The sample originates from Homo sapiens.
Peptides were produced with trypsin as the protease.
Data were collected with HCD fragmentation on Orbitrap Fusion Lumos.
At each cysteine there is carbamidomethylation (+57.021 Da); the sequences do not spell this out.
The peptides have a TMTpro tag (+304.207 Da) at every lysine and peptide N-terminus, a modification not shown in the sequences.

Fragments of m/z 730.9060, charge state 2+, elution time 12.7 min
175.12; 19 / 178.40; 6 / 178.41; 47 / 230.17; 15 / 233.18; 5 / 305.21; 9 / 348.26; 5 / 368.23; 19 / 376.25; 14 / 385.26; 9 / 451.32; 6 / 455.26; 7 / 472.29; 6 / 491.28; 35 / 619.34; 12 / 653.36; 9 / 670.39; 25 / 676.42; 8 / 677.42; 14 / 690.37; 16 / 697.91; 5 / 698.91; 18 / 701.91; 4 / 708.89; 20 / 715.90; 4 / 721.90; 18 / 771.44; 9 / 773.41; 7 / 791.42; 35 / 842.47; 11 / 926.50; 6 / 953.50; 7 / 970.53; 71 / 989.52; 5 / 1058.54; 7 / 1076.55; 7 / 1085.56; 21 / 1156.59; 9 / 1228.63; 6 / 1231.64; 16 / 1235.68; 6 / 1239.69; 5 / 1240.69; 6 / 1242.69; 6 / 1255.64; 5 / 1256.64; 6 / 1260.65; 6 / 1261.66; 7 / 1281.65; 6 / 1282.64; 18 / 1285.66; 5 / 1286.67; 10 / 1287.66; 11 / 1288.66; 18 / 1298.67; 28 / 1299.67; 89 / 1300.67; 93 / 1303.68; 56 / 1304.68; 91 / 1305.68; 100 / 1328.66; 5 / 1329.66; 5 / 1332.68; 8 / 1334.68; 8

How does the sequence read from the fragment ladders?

At charge 2+, a precursor m/z of 730.9060 gives a neutral mass of 1459.797 Da.

Series: y; read from: C-terminus; start: water plus a proton (19.018):
y1 175.12: +156.10 = R
y3 385.26: +210.14 = a gap consistent with L/I + P
y4 472.29: +87.03 = S
y6 670.39: +198.10 = a gap consistent with P + T
y7 771.44: +101.05 = T
y8 842.47: +71.03 = A
y9 970.53: +128.06 = Q
y10 1085.56: +115.03 = D
How far from the last y ion to MH+? 375.24 = A with the terminal +304.21

b series, read from the N-terminus, starting from a proton (1.007):
b1 376.25: +375.24 = A with the terminal +304.21
b2 491.28: +115.03 = D
b3 619.34: +128.06 = Q
b4 690.37: +71.03 = A
b5 791.42: +101.05 = T
b7 989.52: +198.10 = a gap consistent with P + T
b8 1076.55: +87.03 = S
From the final b ion to the whole peptide (MH+ minus water): 366.24 = unidentified residues

So far the sequence reads ADQAT{198.10}S{210.14}R, with masses in place of the unread parts.

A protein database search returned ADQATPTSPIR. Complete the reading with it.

- PT: calculated 198.100, observed 198.10
- PI: calculated 210.137, observed 210.14
Calculated mass 1459.796 Da; observed 1459.797 Da.

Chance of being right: 99%
What each peak is:
175.12,y1 +R
385.26,y3 +PI
472.29,y4 +S
670.39,y6 +PT
771.44,y7 +T
842.47,y8 +A
970.53,y9 +Q
1085.56,y10 +D
376.25,b1 +A
491.28,b2 +D
619.34,b3 +Q
690.37,b4 +A
791.42,b5 +T
989.52,b7 +PT
1076.55,b8 +S
368.23,y3-17
455.26,y4-17
653.36,y6-17
953.50,y9-17
773.41,b5-18
1058.54,b8-18
348.26,a1
721.90,precursor-18^2
305.21,tag ion